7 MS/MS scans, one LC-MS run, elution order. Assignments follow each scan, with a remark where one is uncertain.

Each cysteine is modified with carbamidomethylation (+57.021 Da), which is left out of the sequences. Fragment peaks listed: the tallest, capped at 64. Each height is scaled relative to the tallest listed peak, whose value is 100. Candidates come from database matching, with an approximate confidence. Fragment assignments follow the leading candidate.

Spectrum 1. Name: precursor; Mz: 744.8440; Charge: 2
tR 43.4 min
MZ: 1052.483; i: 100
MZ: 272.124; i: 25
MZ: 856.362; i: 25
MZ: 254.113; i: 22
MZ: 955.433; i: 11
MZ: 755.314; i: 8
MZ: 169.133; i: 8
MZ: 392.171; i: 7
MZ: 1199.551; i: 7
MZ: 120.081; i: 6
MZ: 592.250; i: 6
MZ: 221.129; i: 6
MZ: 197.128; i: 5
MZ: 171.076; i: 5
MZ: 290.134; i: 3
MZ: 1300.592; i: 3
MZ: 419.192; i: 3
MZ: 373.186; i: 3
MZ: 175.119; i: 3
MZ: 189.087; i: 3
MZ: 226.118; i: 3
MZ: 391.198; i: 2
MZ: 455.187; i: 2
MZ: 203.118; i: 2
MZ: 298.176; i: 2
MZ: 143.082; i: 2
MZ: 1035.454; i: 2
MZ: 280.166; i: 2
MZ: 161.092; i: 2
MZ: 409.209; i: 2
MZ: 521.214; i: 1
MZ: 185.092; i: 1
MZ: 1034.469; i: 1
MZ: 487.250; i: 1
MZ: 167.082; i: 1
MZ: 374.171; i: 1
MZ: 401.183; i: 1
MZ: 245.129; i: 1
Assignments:
y1 +R 175.119
y3 +GC 392.171
y4 +E 521.214
y5 +A 592.250
y6 +Y 755.314
y7 +T 856.362
y8 +V 955.433
y9 +P 1052.483
y10 +F 1199.551
y11 +T 1300.592
b2 +ST 189.087
b3 +T 290.134
y9-H2O 1034.469
y9-NH3 1035.454
b2-H2O 171.076
b3-H2O 272.124
b4-H2O 419.192
a2 161.092
internal-PV-CO 169.133
internal-PV 197.128
internal-FP 245.129
internal-PVT-H2O 280.166
internal-PVT 298.176
immonium F 120.081
Hits:
1) STTFPVTYAEGCR, probability 99%

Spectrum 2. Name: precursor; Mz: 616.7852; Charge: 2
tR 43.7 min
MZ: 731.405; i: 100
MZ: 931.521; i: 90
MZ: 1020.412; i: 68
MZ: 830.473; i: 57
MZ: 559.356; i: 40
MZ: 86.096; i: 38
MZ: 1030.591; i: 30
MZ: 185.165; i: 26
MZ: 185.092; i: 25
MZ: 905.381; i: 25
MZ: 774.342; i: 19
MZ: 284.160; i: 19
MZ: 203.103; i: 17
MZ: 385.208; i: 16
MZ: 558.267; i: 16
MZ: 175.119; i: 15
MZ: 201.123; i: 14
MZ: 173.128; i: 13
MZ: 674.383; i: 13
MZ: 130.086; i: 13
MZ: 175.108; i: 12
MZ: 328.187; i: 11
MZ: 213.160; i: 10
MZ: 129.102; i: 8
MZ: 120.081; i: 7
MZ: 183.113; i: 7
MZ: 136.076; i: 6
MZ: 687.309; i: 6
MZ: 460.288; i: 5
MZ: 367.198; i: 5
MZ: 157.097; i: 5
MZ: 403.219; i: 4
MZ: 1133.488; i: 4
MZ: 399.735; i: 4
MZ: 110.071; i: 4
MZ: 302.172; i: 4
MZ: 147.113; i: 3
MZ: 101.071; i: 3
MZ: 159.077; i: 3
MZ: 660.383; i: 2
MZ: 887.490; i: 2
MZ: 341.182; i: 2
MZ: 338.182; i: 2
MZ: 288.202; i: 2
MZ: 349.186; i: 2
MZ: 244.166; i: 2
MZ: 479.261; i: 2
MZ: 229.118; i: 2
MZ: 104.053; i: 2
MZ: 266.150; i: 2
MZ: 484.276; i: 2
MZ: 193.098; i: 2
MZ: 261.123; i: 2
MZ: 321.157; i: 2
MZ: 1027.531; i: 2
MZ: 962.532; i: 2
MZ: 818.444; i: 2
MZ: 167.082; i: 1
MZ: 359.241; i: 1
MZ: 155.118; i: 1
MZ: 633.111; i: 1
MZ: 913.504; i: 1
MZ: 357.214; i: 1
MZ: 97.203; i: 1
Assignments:
y1 +R 175.119
y2 +Y 338.182
y4 +GY 558.267
y5 +E 687.309
y6 +S 774.342
y7 +M 905.381
y8 +D 1020.412
y9 +L 1133.488
b2 +VL 213.160
b3 +D 328.187
y2-NH3 321.157
a2 185.165
immonium L/I 86.096
immonium M 104.053
immonium Y 136.076
Hits:
1) VLDMSEGYYR, probability 99%
Likely co-fragmented peptide: TTVTVGDVTAIR [z=2] - b2 203.103, y2 288.202, b3 302.172, y3 359.241, b4 403.219, y4 460.288, y5 559.356, y6 674.383, y7 731.405, y8 830.473, y9 931.521, y10 1030.591

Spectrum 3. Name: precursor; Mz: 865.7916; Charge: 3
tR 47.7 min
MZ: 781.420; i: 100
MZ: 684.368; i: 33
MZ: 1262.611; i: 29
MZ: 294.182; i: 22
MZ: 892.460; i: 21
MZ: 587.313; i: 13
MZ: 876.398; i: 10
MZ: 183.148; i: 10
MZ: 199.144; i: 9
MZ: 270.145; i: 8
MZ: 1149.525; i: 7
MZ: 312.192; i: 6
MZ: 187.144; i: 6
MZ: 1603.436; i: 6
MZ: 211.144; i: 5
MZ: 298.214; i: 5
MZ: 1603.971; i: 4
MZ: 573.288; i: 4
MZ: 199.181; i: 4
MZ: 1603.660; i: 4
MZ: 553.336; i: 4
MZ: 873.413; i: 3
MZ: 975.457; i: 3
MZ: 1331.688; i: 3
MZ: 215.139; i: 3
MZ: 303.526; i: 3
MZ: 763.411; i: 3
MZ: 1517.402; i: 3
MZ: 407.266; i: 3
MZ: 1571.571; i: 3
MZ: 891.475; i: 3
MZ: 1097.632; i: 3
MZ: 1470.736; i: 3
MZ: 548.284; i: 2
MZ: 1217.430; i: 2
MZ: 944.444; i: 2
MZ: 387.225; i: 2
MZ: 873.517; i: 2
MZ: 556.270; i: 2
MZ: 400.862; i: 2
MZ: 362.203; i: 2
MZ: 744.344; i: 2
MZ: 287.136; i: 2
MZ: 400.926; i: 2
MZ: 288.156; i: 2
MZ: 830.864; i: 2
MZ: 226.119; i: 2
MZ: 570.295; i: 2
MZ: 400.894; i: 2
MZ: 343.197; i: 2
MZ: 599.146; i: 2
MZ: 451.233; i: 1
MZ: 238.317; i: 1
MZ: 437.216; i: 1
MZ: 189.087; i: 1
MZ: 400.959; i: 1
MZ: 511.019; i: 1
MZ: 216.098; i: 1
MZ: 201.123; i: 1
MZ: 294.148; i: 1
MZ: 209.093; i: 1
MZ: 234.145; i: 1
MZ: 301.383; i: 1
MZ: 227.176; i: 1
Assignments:
y2 +SK 234.145
y3 +Q 362.203
y5 +PQ 587.313
y6 +P 684.368
y7 +P 781.420
b2 +ST 189.087
b3 +V 288.156
b4 +V 387.225
b11 1149.525
b12 +L 1262.611
y7-H2O 763.411
y8-H2O 891.475
y8-NH3 892.460
b3-H2O 270.145
internal-LP-CO 183.148
internal-IT-CO 187.144
internal-VV 199.144
internal-TV 201.123
internal-LP 211.144
internal-IT 215.139
internal-QS 216.098
internal-QP 226.119
internal-PIT-H2O 294.182
internal-PIT 312.192
internal-TIQ 343.197
internal-PPQQ 451.233
internal-PPPQQ 548.284
internal-PITIQ 553.336
Hits:
1) STVVSTDKDSELPITIQPPPQQSK, probability 90%

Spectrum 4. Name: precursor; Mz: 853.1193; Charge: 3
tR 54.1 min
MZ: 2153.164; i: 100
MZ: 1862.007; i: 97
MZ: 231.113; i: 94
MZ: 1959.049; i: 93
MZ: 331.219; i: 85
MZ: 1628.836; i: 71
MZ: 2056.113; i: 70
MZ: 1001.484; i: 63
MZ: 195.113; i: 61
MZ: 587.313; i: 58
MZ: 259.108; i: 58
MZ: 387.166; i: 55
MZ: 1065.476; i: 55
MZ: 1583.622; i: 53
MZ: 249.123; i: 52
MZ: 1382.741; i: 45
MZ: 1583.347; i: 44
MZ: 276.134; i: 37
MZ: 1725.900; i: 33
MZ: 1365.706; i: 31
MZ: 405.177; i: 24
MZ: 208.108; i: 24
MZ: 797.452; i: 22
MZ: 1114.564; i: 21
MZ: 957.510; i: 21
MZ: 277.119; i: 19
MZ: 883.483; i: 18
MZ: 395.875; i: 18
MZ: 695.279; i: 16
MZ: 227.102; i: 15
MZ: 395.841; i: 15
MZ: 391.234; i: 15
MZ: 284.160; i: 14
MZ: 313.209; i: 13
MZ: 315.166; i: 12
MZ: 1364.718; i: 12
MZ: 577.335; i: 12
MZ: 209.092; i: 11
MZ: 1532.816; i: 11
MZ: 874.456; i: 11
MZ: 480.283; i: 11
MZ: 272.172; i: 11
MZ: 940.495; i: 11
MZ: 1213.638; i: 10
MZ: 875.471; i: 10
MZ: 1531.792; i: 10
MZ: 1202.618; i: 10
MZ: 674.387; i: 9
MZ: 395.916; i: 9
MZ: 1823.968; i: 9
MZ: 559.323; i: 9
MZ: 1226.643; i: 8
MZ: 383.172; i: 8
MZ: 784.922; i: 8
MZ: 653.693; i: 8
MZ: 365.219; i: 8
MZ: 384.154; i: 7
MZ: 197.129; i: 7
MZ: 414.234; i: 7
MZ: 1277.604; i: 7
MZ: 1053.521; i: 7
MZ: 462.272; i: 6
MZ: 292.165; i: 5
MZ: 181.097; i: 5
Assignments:
y2 +RR 331.219
y8 957.510
y12 1382.741
y14²⁺ +SV 784.922
y17 +PPV 1862.007
y18 +P 1959.049
y19 +P 2056.113
y20 +P 2153.164
b2 +EF 277.119
b3 +Q 405.177
y2-H2O 313.209
y12-H2O 1364.718
y12-NH3 1365.706
b2-H2O 259.108
b3-H2O 387.166
a2 249.123
internal-PP 195.113
internal-PV 197.129
internal-FQ 276.134
internal-PVS 284.160
internal-PPP 292.165
internal-PPPV 391.234
internal-PPVSV 480.283
internal-PPPVSV 577.335
Hits:
1) EFQPPPPPVSVPVQTPVSEVDRR, probability 90%

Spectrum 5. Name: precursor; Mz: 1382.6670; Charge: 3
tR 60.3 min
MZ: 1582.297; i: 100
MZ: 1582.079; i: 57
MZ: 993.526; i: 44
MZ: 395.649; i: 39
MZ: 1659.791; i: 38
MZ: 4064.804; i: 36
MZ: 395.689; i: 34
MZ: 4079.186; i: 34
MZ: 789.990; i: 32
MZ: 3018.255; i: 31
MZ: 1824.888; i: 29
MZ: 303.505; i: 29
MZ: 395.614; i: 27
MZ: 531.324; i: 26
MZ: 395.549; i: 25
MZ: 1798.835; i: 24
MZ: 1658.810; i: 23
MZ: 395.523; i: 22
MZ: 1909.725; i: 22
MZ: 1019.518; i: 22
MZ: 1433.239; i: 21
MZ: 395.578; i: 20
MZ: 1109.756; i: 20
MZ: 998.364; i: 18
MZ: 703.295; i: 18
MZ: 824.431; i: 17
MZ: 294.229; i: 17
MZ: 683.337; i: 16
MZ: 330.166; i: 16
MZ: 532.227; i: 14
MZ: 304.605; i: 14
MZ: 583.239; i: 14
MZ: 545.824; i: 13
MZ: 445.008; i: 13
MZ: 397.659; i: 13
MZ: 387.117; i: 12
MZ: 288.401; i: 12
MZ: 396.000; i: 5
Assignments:
y5 531.324
y9 993.526
y15 1658.810
b3 +TLD 330.166
b5 +SD 532.227
Hits:
1) TLDSDSTLPEGTSQDKTNLNIWAAAEQHEGIYEGTVVR, probability 60%
2) another sequence or form, probability 40%

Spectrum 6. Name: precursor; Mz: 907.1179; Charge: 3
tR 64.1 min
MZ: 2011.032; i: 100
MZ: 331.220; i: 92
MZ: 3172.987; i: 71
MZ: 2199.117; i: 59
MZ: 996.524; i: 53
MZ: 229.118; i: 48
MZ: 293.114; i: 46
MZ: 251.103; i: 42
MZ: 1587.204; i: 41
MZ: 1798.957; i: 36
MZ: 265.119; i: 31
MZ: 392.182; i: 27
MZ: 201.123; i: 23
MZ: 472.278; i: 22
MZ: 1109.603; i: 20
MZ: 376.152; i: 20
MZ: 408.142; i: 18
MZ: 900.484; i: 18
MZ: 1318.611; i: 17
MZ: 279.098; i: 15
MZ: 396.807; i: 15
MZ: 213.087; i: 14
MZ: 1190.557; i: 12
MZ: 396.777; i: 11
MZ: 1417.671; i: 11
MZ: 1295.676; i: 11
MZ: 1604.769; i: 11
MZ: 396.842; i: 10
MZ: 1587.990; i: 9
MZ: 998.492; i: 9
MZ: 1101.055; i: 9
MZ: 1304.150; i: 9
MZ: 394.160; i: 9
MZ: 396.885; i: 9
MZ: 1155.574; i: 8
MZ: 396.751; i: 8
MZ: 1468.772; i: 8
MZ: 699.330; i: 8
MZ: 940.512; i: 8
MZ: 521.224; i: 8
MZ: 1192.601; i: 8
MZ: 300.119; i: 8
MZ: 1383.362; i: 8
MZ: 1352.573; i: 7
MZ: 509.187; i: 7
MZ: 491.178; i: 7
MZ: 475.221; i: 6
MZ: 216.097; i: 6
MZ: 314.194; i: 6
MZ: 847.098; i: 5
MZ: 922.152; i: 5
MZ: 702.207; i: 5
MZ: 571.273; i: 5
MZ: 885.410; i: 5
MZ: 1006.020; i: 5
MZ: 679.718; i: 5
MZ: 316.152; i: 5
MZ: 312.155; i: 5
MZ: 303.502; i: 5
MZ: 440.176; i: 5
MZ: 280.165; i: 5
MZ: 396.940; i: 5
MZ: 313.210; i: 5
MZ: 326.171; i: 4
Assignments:
y2 +RR 331.220
y16 1798.957
y18 +PD 2011.032
y18²⁺ 1006.020
y20 +TS 2199.117
b2 +ID 229.118
b3 +Y 392.182
b4 +E 521.224
y2-H2O 313.210
y2-NH3 314.194
y9-NH3 996.524
y10-NH3 1109.603
y11-NH3 1295.676
y21-H2O²⁺ 1155.574
a2 201.123
internal-PD 213.087
internal-DY-CO 251.103
internal-YE-CO 265.119
internal-DY 279.098
internal-YE 293.114
internal-SPD 300.119
internal-YET-H2O 376.152
internal-YET 394.160
internal-DYE 408.142
internal-DYET 509.187
internal-PDSSAL 571.273
Hits:
1) IDYETSPDSSALQWLGPQLTADRR, probability 90%

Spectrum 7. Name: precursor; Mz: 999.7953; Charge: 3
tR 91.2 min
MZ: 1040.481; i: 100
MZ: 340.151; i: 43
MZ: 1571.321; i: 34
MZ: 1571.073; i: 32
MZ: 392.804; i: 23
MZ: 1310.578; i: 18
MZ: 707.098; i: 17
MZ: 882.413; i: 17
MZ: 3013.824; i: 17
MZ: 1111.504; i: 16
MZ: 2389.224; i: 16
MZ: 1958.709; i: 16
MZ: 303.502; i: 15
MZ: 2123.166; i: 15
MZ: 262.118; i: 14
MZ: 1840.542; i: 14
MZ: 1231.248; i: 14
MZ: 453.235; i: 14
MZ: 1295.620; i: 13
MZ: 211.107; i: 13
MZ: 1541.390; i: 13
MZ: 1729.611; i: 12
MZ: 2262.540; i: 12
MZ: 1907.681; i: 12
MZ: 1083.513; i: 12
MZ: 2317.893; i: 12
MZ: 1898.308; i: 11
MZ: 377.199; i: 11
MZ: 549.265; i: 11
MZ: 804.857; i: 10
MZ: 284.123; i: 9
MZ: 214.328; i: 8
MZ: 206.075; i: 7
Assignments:
y3 +AMR 377.199
y7 882.413
y9 +GT 1040.481
y10 +A 1111.504
b2 +[Gln->pyro-Glu]-QV 211.107
b3 +E 340.151
b4 +I 453.235
y12-NH3 1310.578
Hits:
1) [Gln->pyro-Glu]-QVEIDSQQCMLEILDTAGTEQFTAMR, probability 90%

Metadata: The sample derives from Schistosoma mansoni. The sample was digested using trypsin.